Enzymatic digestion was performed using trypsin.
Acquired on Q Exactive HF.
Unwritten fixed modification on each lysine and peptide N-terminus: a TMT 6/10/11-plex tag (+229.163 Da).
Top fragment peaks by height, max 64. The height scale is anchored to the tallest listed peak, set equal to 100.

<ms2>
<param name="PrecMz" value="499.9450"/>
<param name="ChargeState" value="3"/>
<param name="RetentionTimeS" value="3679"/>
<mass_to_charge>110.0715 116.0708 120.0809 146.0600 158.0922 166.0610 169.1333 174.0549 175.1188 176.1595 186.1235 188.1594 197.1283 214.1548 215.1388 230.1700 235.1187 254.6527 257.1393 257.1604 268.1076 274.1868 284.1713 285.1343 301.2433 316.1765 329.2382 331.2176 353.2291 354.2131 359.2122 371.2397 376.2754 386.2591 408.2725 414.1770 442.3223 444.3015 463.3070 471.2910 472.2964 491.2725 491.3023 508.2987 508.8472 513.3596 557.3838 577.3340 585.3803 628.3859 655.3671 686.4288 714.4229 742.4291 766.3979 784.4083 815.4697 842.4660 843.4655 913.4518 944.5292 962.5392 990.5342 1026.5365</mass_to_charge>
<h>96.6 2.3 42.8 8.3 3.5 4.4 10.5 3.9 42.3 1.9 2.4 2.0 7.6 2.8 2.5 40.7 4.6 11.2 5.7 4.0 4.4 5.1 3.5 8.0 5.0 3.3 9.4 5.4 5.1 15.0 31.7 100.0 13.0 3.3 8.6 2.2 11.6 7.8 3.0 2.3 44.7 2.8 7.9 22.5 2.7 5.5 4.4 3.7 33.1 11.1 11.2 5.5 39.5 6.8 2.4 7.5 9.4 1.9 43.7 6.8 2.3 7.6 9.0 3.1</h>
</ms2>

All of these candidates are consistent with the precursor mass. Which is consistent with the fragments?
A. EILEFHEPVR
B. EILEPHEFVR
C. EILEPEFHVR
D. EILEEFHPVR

Selected: D, EILEEFHPVR. How many b and y ions match? 11 for A, 9 for B, 9 for C and 16 for D.

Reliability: near certain, 99%
Annotated peaks:
ion	m/z
y1	175.1188
y2	274.1868
y3	371.2397
y3++	186.1235
y4	508.2987
y4++	254.6527
y5	655.3671
y6	784.4083
y7	913.4518
y8	1026.5365
b1	359.2122
b2	472.2964
b3	585.3803
b4	714.4229
b5	843.4655
b6	990.5342
y1-NH3	158.0922
y2-NH3	257.1604
y3-H2O	353.2291
y3-NH3	354.2131
y4-NH3	491.2725
y6-H2O	766.3979
a1	331.2176
a2	444.3015
a3	557.3838
a4	686.4288
a5	815.4697
a6	962.5392
int. PV-CO	169.1333
int. PV	197.1283
int. HP	235.1187
int. FH-CO	257.1393
int. FH	285.1343
int. EFH	414.1770
Imm-H	110.0715
Imm-F	120.0809
tag ion	230.1700